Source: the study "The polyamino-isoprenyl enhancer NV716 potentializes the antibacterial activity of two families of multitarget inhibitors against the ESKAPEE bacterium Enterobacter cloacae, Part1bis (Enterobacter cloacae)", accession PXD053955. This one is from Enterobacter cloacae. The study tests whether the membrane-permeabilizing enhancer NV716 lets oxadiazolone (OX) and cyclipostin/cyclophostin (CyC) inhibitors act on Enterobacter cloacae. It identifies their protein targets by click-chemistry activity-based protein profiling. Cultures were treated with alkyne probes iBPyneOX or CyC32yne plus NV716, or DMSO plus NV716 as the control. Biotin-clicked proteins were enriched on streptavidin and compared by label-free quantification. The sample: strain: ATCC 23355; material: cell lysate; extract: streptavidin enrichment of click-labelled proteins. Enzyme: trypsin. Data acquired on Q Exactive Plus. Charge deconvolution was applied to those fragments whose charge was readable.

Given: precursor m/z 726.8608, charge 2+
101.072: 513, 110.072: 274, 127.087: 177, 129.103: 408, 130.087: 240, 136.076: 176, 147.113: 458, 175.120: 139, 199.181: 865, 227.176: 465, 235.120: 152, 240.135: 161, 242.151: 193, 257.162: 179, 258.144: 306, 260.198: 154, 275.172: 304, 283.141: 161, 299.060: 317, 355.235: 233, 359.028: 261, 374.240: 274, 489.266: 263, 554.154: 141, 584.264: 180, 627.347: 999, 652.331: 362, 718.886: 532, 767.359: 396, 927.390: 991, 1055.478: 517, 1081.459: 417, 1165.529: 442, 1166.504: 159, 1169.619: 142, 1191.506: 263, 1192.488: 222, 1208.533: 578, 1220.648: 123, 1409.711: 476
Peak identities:
m/z 147.113: y1 +K
m/z 275.172: y2 +Q
m/z 374.240: y3 +V
m/z 489.266: y4 +D
m/z 652.331: y5 +Y
m/z 767.359: y6 +D
m/z 927.390: y7 +C(cam)
m/z 227.176: b2 +LL
m/z 355.235: b3 +Q
m/z 129.103: y1-H2O
m/z 130.087: y1-NH3
m/z 257.162: y2-H2O
m/z 258.144: y2-NH3
m/z 1081.459: y8-NH3
m/z 1208.533: y9-H2O
m/z 199.181: a2
m/z 242.151: int(LQ)
m/z 554.154: int(C(cam)DYD)
m/z 101.072: imm Q
m/z 136.076: imm Y
Peptide matches:
- LLQK(carb)C(cam)DYDVQK 90%
PTMs: carbamylation on K4 and carbamidomethylation on C5; Chemical formula: C62H101N17O21S; Mass error: -0.6 ppm; Share of listed intensity explained: 57%; Precursor neutral mass: 1451.707 Da